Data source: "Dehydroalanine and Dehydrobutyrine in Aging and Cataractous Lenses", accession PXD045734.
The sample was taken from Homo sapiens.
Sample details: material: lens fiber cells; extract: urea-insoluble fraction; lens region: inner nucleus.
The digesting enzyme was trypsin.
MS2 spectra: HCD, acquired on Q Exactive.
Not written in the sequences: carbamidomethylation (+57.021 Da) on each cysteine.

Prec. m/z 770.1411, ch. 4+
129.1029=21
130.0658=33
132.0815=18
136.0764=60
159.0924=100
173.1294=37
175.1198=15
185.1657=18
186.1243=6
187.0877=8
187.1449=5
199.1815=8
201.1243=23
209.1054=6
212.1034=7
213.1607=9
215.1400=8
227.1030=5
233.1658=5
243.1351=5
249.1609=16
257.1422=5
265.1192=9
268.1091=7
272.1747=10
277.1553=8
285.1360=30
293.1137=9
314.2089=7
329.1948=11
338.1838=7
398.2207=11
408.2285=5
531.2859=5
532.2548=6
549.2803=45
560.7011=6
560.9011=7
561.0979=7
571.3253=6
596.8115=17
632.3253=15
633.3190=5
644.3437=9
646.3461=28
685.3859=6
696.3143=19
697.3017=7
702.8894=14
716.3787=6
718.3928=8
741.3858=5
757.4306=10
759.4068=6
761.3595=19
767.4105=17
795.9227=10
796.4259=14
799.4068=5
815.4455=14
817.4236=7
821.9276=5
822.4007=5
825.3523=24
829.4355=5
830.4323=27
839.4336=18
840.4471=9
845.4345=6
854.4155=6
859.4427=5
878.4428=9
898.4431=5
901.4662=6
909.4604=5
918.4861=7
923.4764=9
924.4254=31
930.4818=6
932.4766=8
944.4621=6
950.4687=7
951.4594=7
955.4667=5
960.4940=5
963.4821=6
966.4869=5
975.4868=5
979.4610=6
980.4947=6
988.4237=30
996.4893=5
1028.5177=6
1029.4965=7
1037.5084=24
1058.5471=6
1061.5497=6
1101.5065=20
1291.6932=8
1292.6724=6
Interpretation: FHLTEIHSLNVLEGSWILYEM(ox)PNYR
Est. probability: 99%
Chemical formula: C142H209N35O40S | Theoretical neutral mass: 3076.5117 Da | Mass error: +7.7 ppm | Intensity explained: 63% | From protein: Gamma-crystallin B (CRYGB, P07316) | Position in protein: 117-141 | Order taken from the database: F1-H2, T4-N10, P22-N23
Annotation: 175.1198 y1, 338.1838 y2, 549.2803 y4, 696.3143 y5, 825.3523 y6, 988.4237 y7, 1101.5065 y8, 285.1360 b2, 398.2207 b3, 596.8115 b10++, 1291.6932 b11, 646.3461 b11++, 702.8894 b12++, 767.4105 b13++, 795.9227 b14++, 839.4336 b15++, 932.4766 b16++, 532.2548 y4-NH3, 761.3595 y6-CH4SO, 924.4254 y7-CH4SO, 1037.5084 y8-CH4SO, 830.4323 b15-H2O++, 923.4764 b16-H2O++, 257.1422 a2, 173.1294 int SL-CO, 185.1657 int VL-CO, 187.1449 int LT-CO, 201.1243 int SL, 212.1034 int PN, 213.1607 int VL, 215.1400 int LT, 243.1351 int EI, 249.1609 int LY-CO, 265.1192 int YE-CO, 277.1553 int LY, 293.1137 int YE, 136.0764 Imm-Y, 159.0924 Imm-W, 796.4259 b14++ M+1